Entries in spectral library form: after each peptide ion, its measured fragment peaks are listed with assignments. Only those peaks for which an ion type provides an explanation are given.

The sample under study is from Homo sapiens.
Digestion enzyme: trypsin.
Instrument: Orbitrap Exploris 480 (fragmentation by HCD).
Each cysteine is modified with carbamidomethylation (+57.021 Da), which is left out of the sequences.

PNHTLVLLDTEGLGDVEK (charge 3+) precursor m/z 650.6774
x:717.382; intensity:100; id:y7
x:129.102; intensity:98; id:y1-H2O
x:662.362; intensity:86; id:b6
x:147.113; intensity:84; id:y1
x:775.444; intensity:71; id:b7
x:846.421; intensity:46; id:y8
x:1062.486; intensity:44; id:y10
x:110.071; intensity:43; id:imm. H
x:947.472; intensity:38; id:y9
x:563.294; intensity:38; id:b5
x:215.139; intensity:37; id:internal TL
x:547.276; intensity:34; id:y5
x:130.086; intensity:33; id:y1-NH3
x:645.343; intensity:32; id:b6-NH3
x:375.224; intensity:28; id:y3
x:1044.496; intensity:21; id:y10-H2O
x:282.147; intensity:21; id:b5^2+
x:502.278; intensity:21; id:b9^2+
x:388.227; intensity:20; id:b7^2+
x:331.687; intensity:20; id:b6^2+
x:197.128; intensity:19; id:internal TL-H2O
x:227.177; intensity:19; id:internal LL
x:644.358; intensity:19; id:b6-H2O
x:757.442; intensity:18; id:b7-H2O
x:217.080; intensity:17; id:internal DT
x:1175.574; intensity:17; id:y11
x:228.134; intensity:17; id:internal GLG
x:888.520; intensity:17; id:b8
x:758.424; intensity:16; id:b7-NH3
x:199.181; intensity:15; id:internal LL-CO
x:187.071; intensity:15; id:internal EG
Certainty: confident, 99%

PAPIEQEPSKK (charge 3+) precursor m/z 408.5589
x:147.113; intensity:100; id:y1
x:129.102; intensity:80; id:y1-H2O
x:141.102; intensity:61; id:a2
x:459.294; intensity:56; id:y4
x:169.097; intensity:37; id:b2
x:130.086; intensity:36; id:y1-NH3
x:379.233; intensity:21; id:b4
x:618.321; intensity:19; id:b6-H2O
x:845.438; intensity:19; id:y7
x:230.150; intensity:18; id:y4^2+
x:508.280; intensity:18; id:b5
x:376.208; intensity:17; id:y10^3+
Certainty: confident, 98%

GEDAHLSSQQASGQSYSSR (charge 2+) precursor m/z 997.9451
x:1372.611; intensity:100; id:y13
x:623.279; intensity:66; id:b6
x:510.195; intensity:63; id:b5
x:1485.697; intensity:50; id:y14
x:989.438; intensity:44; id:p-NH3^2+
x:482.200; intensity:38; id:a5
x:1285.579; intensity:37; id:y12
x:811.880; intensity:30; id:y15^2+
x:942.428; intensity:29; id:y9
x:595.284; intensity:27; id:a6
x:871.391; intensity:26; id:y8
x:710.311; intensity:23; id:b7
x:1070.487; intensity:23; id:y10
x:988.941; intensity:22; id:p-H2O^2+
x:110.071; intensity:22; id:imm. H
x:847.400; intensity:20; id:y16^2+
x:1198.546; intensity:17; id:y11
x:784.359; intensity:15; id:y7
x:1053.462; intensity:14; id:b10
x:599.277; intensity:14; id:y5
x:349.183; intensity:12; id:y3
x:1124.497; intensity:12; id:b11
x:905.413; intensity:11; id:y17^2+ isotope
x:925.404; intensity:9; id:b9
x:175.119; intensity:9; id:y1
x:904.914; intensity:8; id:y17^2+
x:302.098; intensity:7; id:b3
x:251.151; intensity:7; id:internal HL
x:797.341; intensity:7; id:b8
x:209.103; intensity:7; id:internal AH
x:692.303; intensity:6; id:b7-H2O
x:779.332; intensity:6; id:b8-H2O
x:262.151; intensity:5; id:y2
x:1622.759; intensity:5; id:y15
x:803.378; intensity:5; id:y15-H2O^2+ isotope
x:1468.673; intensity:5; id:y14-NH3
x:1396.611; intensity:5; id:b14
x:907.394; intensity:5; id:b9-H2O
x:1354.594; intensity:5; id:y13-H2O
x:322.188; intensity:5; id:internal AHL
x:1181.520; intensity:4; id:y11-NH3
x:1268.554; intensity:4; id:b13
x:682.311; intensity:4; id:a7
x:1211.531; intensity:4; id:b12
x:727.335; intensity:4; id:y6
x:324.130; intensity:4; id:internal DAH
x:605.268; intensity:4; id:b6-H2O
x:838.888; intensity:4; id:y16-NH3^2+
x:802.878; intensity:3; id:y15-H2O^2+
x:223.156; intensity:3; id:internal HL-CO
Certainty: confident, 99%